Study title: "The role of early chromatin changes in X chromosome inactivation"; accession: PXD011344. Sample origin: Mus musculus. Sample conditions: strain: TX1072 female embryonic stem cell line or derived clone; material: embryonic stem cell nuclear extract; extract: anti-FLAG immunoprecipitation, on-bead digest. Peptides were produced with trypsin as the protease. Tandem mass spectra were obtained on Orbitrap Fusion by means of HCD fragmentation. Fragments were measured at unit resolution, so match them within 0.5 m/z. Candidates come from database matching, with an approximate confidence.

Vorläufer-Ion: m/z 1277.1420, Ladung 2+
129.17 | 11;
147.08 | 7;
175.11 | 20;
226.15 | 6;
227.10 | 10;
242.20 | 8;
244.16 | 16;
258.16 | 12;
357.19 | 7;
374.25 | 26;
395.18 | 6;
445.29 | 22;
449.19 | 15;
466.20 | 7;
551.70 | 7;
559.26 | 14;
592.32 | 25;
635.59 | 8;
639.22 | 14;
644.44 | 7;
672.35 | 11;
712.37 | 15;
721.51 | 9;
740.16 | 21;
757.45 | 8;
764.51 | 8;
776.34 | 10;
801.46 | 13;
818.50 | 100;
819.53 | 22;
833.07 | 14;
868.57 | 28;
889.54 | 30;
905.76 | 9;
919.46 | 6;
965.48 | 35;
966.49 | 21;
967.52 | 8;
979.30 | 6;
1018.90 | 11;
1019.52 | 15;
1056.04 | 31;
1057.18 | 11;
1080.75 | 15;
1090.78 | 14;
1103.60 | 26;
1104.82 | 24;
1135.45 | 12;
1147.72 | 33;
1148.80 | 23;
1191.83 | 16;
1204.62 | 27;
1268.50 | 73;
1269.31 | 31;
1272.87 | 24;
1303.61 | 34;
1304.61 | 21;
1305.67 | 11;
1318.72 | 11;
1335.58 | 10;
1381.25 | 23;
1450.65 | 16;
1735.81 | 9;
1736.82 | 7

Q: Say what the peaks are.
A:
  129.17 y1-H2O
  147.08 y1
  242.20 y2-H2O
  258.16 b2
  357.19 y3-NH3
  374.25 y3
  395.18 b3
  445.29 y4
  449.19 b4-NH3
  466.20 b4
  592.32 y5
  721.51 y6 or b6
  757.45 y14-H2O^2
  776.34 b14^2
  801.46 y7-NH3
  818.50 y7
  819.53 y7 13C
  833.07 b15^2
  868.57 b16^2
  889.54 y8
  965.48 b8
  966.49 b8 13C
  1090.78 b20^2
  1103.60 y10
  1135.45 b10
  1147.72 b21^2
  1268.50 p-H2O^2
  1318.72 b12-NH3
  1335.58 b12
  1450.65 b13
  1735.81 b16
  1736.82 b16 13C

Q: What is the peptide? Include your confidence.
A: {"WAHAVREDGLAEDTLAPEFANLK": "99%"}

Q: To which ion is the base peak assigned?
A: m/z 818.50 represents y7, namely the last 7 residues (PEFANLK), charge 1+.

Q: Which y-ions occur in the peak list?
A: y1, y3, y4, y5, y7, y8 and y10.

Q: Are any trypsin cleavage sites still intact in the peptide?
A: The count is 1, after R6.